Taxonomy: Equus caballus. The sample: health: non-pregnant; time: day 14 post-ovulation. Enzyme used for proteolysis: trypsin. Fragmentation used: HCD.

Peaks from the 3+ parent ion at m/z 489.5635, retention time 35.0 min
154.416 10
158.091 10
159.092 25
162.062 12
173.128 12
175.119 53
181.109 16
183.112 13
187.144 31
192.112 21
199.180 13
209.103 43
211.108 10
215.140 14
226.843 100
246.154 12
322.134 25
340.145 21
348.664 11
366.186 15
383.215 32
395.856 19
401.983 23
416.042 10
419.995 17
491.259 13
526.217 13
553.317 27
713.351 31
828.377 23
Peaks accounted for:
175.12 y1+ +R
246.15 y2+ +A
383.22 y3+ +H
192.11 y3++
553.32 y5+ +GI
713.35 y6+ +C[+57.0215]
828.38 y7+ +D
209.10 b2+ +HA
340.15 b3+ +M
526.22 b4+ +W
158.09 y1-NH3+
366.19 y3-NH3+
348.66 y6-NH3++
322.13 b3-H2O+
181.11 a2+
159.09 W immonium
Suggested sequence: HAMWIDC[+57.0215]GIHAR, very strong, 99%
Modifications: carbamidomethylation on C7
Elemental formula: C63H95N21O16S2
Calculated mass: 1465.6707 Da
Cleavages seen: 9 of 11
Organism: Equus caballus
Residues the ladder does not order: H1-A2, G8-I9